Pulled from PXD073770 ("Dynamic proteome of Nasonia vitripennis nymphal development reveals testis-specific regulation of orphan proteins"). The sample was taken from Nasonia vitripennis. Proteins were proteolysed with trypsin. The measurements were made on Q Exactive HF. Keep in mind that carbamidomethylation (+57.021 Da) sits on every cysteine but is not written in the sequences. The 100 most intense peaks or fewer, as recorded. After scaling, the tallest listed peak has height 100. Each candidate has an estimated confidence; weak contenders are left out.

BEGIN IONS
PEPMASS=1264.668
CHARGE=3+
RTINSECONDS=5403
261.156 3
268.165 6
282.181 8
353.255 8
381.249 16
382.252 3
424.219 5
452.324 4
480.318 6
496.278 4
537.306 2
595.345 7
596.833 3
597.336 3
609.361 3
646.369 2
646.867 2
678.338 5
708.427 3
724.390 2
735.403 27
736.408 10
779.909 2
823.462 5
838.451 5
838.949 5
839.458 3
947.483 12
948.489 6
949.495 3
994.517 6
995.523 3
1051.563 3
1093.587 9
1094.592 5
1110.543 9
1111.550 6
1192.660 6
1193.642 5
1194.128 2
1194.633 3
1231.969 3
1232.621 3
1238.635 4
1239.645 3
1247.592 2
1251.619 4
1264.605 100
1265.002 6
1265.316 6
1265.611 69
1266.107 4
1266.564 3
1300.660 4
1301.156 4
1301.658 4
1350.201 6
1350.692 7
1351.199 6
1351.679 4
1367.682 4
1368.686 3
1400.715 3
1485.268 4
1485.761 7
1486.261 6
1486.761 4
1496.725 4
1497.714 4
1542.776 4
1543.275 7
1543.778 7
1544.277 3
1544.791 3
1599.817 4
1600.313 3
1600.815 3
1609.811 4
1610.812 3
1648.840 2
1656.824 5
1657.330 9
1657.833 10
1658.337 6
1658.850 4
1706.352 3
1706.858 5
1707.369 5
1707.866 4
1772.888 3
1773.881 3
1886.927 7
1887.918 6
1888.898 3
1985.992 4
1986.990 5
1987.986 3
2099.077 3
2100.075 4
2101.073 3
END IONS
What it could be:
* VPALVDLDGNVVVDSTVIVNYLEEKYPDPTLYNK (fairly high, 90%)
Elemental formula: C173H271N39O56 | Bonds covered: 23 of 33 | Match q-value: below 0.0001 | Observed mass: 3790.982 Da | Stretches of unproven order: V1-A3, G9-N10, V13-V17, P27-D28, P29-T30, N33-K34
Ion assignments: 735.403 y6 | 381.249 b4 | 947.483 y8 | 736.408 y6 M+1 | 1657.833 y29++ M+2 | 1657.330 y29++ M+1 | 1110.543 y9 | 1093.587 b11 | 282.181 internal PAL | 353.255 a4 | 1485.761 y26++ M+1 | 1543.778 y27++ M+2 | 1350.692 y23++ M+1 | 1886.927 y15 | 1543.275 y27++ M+1 | 595.345 b6 | 480.318 b5 | 1887.918 y15 M+1 | 268.165 b3 | 1486.261 y26++ M+2 | 948.489 y8 M+1 | 1351.199 y23++ M+2 | 1111.550 y9 M+1 | 994.517 b10 | 1658.337 y29++ M+3 | 1350.201 y23++ | 1192.660 b12 | 1094.592 b11 M+1 | 1706.858 y30++ M+1 | 823.462 b8 | 424.219 y3 | 1656.824 y29++ | 1986.990 y16 M+1 | 1707.369 y30++ M+2 | 1985.992 y16 | 2100.075 y17 M+1 | 1496.725 y12 | 1301.658 y22++ M+2 | 1542.776 y27++ | 1367.682 y11 | 496.278 internal PALVD | 1301.156 y22++ M+1 | 1707.866 y30++ M+3 | 1609.811 y13 | 1300.660 y22++ | 1238.635 y10 | 1485.268 y26++ | 1486.761 y26++ M+3 | 452.324 a5 | 2099.077 y17 | 708.427 b7 | 1544.277 y27++ M+3 | 382.252 b4 M+1 | 1610.812 y13 M+1 | 261.156 y2 | 995.523 b10 M+1 | 949.495 y8 M+2 | 1239.645 y10 M+1 | 1987.986 y16 M+2 | 1706.352 y30++ | 1368.686 y11 M+1 | 2101.073 y17 M+2 | 1773.881 y14 M+1 | 1772.888 y14 | 609.361 internal PALVDL | 537.306 y4